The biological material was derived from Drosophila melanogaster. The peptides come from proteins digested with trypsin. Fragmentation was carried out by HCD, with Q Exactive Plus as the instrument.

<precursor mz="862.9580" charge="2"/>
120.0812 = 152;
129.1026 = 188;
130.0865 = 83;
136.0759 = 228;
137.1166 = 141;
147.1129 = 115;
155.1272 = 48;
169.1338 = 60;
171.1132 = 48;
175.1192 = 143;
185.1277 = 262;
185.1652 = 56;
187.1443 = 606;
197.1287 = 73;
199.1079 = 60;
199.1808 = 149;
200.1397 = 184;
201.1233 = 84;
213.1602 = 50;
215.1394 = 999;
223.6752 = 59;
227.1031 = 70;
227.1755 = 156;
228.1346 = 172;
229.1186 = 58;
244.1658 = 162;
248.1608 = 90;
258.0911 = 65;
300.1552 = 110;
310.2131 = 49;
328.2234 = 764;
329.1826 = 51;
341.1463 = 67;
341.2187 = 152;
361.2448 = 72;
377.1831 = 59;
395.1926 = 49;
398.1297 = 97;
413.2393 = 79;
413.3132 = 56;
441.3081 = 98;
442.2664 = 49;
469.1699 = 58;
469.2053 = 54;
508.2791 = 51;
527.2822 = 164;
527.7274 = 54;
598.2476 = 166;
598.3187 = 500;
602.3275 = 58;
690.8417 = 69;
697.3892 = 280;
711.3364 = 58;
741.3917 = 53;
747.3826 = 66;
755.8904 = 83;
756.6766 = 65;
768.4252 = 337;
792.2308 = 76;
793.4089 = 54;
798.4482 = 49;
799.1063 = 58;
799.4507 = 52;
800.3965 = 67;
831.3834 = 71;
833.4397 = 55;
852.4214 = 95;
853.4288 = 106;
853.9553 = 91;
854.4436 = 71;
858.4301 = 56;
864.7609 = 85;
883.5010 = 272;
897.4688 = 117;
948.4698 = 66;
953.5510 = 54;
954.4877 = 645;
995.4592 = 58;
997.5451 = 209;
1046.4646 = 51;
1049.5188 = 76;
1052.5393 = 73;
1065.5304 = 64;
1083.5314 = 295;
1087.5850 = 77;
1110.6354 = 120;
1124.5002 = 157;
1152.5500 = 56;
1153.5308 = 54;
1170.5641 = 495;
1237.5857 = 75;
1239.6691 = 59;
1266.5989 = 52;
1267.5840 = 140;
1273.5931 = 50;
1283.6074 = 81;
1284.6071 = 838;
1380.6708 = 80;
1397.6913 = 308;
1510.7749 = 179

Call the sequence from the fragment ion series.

The precursor at m/z 862.9580 with charge 2+ has a neutral mass of 1723.901 Da.

y fragments, read from the C-terminus, starting with one water and one proton (19.018):
y1 185.1277: +166.1099 = R(+10.01)
y2 300.1552: +115.0275 = D
y3 413.2393: +113.0841 = L/I
y4 527.2822: +114.0429 = N
y5 598.3187: +71.0365 = A
y6 697.3892: +99.0705 = V
y7 768.4252: +71.0360 = A
y8 897.4688: +129.0436 = E
y9 954.4877: +57.0189 = G
y10 1083.5314: +129.0437 = E
y11 1170.5641: +87.0327 = S
y12 1284.6071: +114.0430 = N
y13 1397.6913: +113.0842 = L/I
y14 1510.7749: +113.0836 = L/I
From the last y ion to the intact peptide (MH+): 214.13 = a gap consistent with L/I + T

b ladder as read from the N-terminus, with a proton (1.007) as the base:
b2 215.1394: +214.1321 = a gap consistent with L/I + T
b3 328.2234: +113.0840 = L/I
b4 441.3081: +113.0847 = L/I

What the steps support is [214.1321]LLNSEGEAVANLDR[Label:13C(6)15N(4)]; they leave the rest open. Mass does not tell L from I, so L stands for either.

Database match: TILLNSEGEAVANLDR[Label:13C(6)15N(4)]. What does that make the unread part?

TI weighs 214.132, for the gap of 214.1321.
The peptide's calculated mass is 1723.898 Da.

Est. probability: 99%
What each peak is: 171.11 internal AV; 185.13 y1; 187.14 a2; 197.13 b2-H2O; 199.18 internal IL-CO; 200.14 internal LN-CO; 201.12 internal LD-CO; 215.14 b2; 227.18 internal IL; 228.13 internal LN; 229.12 internal LD; 300.16 y2; 310.21 b3-H2O; 328.22 b3; 341.22 internal LLN; 413.24 y3; 413.31 a4; 441.31 b4; 527.28 y4; 598.32 y5; 690.84 y13-NH3^2; 697.39 y6; 747.38 y14-NH3^2; 755.89 y14^2; 768.43 y7; 853.96 parent-H2O^2; 854.44 parent-NH3^2; 897.47 y8; 954.49 y9; 1065.53 y10-H2O; 1083.53 y10; 1152.55 y11-H2O; 1153.53 y11-NH3; 1170.56 y11; 1266.60 y12-H2O; 1267.58 y12-NH3; 1284.61 y12; 1380.67 y13-NH3; 1397.69 y13; 1510.77 y14